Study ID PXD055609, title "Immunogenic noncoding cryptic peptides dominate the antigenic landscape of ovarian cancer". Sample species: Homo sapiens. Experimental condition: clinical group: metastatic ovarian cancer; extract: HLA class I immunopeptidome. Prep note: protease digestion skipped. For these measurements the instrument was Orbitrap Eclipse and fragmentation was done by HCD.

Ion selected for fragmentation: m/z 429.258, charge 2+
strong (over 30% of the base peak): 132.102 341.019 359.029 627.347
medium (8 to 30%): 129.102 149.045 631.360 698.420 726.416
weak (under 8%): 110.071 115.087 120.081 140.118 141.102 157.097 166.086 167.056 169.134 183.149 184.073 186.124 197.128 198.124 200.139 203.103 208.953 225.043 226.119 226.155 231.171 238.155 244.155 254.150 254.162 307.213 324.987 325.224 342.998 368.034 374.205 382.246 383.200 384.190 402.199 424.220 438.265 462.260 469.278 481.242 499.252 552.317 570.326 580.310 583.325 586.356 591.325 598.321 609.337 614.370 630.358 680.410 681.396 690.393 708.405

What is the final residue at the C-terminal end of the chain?
L/I (leucine or isoleucine).

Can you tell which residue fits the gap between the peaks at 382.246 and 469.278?
Here the gap is 87.032, a match for serine (S) with its residue mass of 87.032.

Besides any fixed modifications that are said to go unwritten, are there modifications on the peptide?
Nope.

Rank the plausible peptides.
  KPVGSTGVI [99%]

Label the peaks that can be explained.
| m/z | ion |
|---|---|
| 132.102 | y1 |
| 226.155 | b2 |
| 231.171 | y2 |
| 254.150 | int(PVG) |
| 307.213 | b3-H2O |
| 325.224 | b3 |
| 382.246 | b4 |
| 469.278 | b5 |
| 499.252 | int(PVGSTG) |
| 552.317 | b6-H2O |
| 570.326 | b6 |
| 609.337 | b7-H2O |
| 627.347 | b7 |
| 698.420 | a8 |
| 708.405 | b8-H2O |
| 726.416 | b8 |